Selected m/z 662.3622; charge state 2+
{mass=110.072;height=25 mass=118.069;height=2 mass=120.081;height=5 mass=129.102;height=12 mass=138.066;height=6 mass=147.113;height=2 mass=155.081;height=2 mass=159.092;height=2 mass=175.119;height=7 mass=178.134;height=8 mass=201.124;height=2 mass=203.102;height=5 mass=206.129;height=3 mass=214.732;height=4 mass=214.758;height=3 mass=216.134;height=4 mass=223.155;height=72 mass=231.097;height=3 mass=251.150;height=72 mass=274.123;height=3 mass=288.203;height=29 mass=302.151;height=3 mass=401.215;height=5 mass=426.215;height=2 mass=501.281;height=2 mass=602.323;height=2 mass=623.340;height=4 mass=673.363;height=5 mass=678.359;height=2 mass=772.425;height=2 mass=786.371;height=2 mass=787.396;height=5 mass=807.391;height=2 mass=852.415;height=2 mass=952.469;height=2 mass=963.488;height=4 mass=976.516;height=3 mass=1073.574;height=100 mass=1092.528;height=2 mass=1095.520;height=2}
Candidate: HLPGFVAAAGDLR
Confidence: 99%
Modified residues: none
Elemental formula: C60H94N18O16
Precursor mass error: +0.2 ppm
Share of listed intensity explained: 77%
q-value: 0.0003
Precursor neutral mass: 1322.710 Da
Fragment matches: 110.072: imm H, 120.081: imm F, 155.081: internal PG, 175.119: y1, 223.155: a2, 251.150: b2, 288.203: y2, 302.151: internal PGF, 602.323: y6, 673.363: y7, 772.425: y8, 976.516: y10, 1073.574: y11

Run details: Sample origin: Brachypodium distachyon. Recorded for this sample: material: leaf; health: healthy; extract: co-immunoprecipitation eluate, in-gel trypsin digest. The proteins had been digested by trypsin. Data acquired on Q Exactive HF. The peak lists were processed by MaxQuant, which moves fragments of known charge to their 1+ m/z.